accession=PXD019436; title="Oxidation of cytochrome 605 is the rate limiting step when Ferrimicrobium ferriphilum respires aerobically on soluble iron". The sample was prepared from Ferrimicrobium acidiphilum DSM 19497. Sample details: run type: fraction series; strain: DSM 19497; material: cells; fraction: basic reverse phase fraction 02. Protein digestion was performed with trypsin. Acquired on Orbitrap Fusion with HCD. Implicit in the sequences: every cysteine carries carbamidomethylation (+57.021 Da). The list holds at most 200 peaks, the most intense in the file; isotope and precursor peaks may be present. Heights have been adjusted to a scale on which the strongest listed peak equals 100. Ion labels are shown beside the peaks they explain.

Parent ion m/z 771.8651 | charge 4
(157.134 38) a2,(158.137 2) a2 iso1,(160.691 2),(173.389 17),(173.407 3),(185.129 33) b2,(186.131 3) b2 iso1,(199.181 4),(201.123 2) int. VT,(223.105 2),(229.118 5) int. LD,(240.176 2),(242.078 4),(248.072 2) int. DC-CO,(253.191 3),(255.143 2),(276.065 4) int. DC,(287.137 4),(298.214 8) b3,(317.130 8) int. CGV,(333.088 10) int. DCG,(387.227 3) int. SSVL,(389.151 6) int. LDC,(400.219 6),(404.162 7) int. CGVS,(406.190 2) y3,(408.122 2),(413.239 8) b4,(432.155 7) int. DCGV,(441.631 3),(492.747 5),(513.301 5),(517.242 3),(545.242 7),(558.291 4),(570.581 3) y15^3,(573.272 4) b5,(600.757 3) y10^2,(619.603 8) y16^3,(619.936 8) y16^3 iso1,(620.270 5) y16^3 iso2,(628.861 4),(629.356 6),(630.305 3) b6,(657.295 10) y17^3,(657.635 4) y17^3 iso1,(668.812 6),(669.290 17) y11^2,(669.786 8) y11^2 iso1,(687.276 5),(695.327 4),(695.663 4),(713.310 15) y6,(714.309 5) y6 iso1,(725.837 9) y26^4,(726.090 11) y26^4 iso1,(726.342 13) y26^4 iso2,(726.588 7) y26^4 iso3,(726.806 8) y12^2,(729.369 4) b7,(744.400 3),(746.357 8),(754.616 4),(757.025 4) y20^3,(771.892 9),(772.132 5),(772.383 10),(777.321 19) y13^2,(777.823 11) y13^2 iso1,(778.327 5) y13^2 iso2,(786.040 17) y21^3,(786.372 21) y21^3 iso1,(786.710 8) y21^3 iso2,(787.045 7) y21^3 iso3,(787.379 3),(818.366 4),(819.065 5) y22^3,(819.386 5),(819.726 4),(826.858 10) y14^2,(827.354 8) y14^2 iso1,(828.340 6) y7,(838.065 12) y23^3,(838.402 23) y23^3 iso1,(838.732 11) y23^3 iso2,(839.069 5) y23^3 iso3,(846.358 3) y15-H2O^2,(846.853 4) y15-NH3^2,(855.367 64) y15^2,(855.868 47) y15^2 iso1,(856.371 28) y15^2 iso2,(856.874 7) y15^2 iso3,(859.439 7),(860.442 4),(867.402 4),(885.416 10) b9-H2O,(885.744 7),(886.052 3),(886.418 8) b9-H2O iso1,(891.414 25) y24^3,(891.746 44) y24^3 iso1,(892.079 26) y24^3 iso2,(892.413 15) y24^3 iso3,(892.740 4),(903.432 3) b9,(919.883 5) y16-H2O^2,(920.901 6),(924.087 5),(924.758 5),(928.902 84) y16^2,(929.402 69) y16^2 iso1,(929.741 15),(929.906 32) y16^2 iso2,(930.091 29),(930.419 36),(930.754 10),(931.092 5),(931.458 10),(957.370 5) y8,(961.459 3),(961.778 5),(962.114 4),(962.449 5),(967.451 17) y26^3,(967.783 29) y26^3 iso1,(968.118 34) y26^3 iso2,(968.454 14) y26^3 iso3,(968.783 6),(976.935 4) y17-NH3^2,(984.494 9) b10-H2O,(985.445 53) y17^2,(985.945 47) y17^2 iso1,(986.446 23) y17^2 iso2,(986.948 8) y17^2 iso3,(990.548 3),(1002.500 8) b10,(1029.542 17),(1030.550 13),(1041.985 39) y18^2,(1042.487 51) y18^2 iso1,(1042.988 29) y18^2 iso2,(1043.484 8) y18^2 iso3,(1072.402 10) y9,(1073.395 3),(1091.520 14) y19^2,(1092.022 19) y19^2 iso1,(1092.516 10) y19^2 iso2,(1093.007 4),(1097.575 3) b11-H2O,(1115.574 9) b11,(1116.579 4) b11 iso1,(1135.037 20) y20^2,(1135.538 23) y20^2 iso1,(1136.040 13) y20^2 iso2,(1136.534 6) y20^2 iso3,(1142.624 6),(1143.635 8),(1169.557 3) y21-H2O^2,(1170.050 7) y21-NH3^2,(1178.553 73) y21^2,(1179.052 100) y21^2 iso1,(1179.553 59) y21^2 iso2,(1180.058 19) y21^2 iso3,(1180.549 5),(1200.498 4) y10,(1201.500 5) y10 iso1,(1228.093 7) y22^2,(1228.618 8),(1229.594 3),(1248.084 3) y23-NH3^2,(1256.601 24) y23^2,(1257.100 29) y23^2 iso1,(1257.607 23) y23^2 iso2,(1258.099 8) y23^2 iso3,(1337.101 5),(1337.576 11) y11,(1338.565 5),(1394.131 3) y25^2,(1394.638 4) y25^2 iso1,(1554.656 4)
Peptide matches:
#1 ALLDCGVSSVLLFGVTDHKDEDGSYACR | 99%
Theoretical neutral mass: 3083.4328 Da
Backbone bonds with an ion: 22 of 27
Protein match: Delta-aminolevulinic acid dehydratase (hemB, A0A0D8FWJ4)
Precursor neutral mass: 3083.431 Da
Order not fixed by the main ion series: A1-L2, G23-Y25, A26-R28